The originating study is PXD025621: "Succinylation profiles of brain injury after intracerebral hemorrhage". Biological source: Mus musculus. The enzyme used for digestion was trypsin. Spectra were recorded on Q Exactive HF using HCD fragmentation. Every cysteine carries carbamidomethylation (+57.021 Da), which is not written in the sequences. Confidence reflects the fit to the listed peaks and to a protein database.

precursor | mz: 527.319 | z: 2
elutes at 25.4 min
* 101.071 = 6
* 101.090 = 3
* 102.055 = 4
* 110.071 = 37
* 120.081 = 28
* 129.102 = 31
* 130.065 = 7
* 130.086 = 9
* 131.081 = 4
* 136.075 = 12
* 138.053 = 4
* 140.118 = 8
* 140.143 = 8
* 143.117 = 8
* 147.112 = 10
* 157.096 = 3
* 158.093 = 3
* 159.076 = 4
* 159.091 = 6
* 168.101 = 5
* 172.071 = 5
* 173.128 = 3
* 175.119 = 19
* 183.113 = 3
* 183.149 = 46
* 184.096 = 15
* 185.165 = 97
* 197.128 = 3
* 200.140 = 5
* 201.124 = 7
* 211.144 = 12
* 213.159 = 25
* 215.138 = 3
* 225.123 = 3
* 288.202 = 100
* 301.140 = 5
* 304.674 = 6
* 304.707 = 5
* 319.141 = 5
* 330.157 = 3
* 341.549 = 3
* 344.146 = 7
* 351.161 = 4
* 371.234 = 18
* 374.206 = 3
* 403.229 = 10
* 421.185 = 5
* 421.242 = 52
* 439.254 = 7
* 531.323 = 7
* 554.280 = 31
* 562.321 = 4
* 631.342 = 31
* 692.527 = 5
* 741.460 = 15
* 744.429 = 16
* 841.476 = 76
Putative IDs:
1. IVPIK[+100.0160]DIR | almost certain, 99%
Elemental formula: C48H84N12O14
Bond coverage: 6 of 7
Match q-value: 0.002
Protein: Insulin-degrading enzyme (Ide, Q9JHR7)
Protein positions: 304-311
Taxon: Mus musculus
Precursor neutral mass: 1052.623 Da
What each peak is:
y2 288.202
a2 185.165
y6 841.476
y6^2 421.242
internal PI-CO 183.149
y4 631.342
internal PIK[+100.0160]D 554.280
b2 213.159
y1 175.119
y5 744.429
internal PI 211.144
y3 403.229
internal PIK[+100.0160] 439.254
internal K[+100.0160]D 344.146
internal VP 197.128
y1-NH3 158.093